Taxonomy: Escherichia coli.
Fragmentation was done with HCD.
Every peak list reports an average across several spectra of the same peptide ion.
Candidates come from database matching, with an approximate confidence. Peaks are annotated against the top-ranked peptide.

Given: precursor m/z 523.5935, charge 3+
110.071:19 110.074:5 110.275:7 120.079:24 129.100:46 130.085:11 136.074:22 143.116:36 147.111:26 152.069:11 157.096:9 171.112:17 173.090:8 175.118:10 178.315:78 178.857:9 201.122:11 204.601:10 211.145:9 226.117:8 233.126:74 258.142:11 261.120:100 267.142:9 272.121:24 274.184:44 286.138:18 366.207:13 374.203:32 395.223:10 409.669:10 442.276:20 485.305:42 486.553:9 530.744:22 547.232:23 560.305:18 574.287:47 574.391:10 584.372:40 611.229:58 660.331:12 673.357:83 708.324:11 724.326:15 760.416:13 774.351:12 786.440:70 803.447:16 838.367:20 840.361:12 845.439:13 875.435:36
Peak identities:
- 611.229: y5
- 129.100: y1-18
- 485.305: b5
- 584.372: b6
- 147.111: y1
- 547.232: y5-64
- 838.367: y7
- 366.207: b7^2
- 845.439: b8
- 774.351: y7-64
- 130.085: y1-17
Matches:
1. KTAALVM(+15.99)NIDDM(+15.99)SK (highly likely, 90%)
Molecular formula: C64H113N17O24S2 | Monoisotopic mass: 1567.7586 Da | Protein match: UDP-3-O-(3-hydroxymyristoyl)glucosamine N-acyltransferase (lpxD, P21645) | Protein positions: 315-328 | Species: Escherichia coli